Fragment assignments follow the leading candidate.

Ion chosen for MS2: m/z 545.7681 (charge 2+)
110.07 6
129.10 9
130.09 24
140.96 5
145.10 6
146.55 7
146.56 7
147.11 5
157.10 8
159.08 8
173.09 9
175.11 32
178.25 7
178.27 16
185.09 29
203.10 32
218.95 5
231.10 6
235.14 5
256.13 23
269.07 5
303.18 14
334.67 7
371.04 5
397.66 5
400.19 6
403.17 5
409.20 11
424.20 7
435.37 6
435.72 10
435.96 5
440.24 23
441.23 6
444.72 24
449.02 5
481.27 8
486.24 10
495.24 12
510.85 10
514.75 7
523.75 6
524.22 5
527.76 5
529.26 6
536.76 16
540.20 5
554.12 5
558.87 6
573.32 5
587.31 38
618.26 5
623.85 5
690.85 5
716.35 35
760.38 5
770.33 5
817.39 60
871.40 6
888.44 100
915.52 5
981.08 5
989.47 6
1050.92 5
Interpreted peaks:
303.18 y2 +QR
440.24 y3 +H
587.31 y4 +F
716.35 y5 +E
817.39 y6 +T
409.20 y6++
888.44 y7 +A
444.72 y7++
989.47 y8 +T
495.24 y8++
203.10 b2 +TT
400.19 y6-H2O++
871.40 y7-NH3
435.72 y7-H2O++
486.24 y8-H2O++
185.09 b2-H2O
256.13 b3-H2O
175.11 a2
536.76 precursor-H2O++
145.10 int TA-CO
173.09 int TA
231.10 int TE
110.07 immonium H
Interpretation: TTATEFHQR
Confidence: 0.99
Competing matches: none in contention
PTMs: none | Formula: C46H71N15O16 | Precursor error: +1.2 ppm | Bond coverage: 7 of 8 | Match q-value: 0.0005 | Protein match: DNA repair protein RAD51 homolog 1 (RAD51, Q06609) | Protein positions: 87-95

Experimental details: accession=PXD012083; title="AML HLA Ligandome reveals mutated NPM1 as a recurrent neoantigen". Sample from Homo sapiens. Experimental condition: clinical group: acute myeloid leukemia; extract: HLA-bound peptides (immunoprecipitation). No protease step here; the peptides were measured undigested. Fragmentation type: HCD.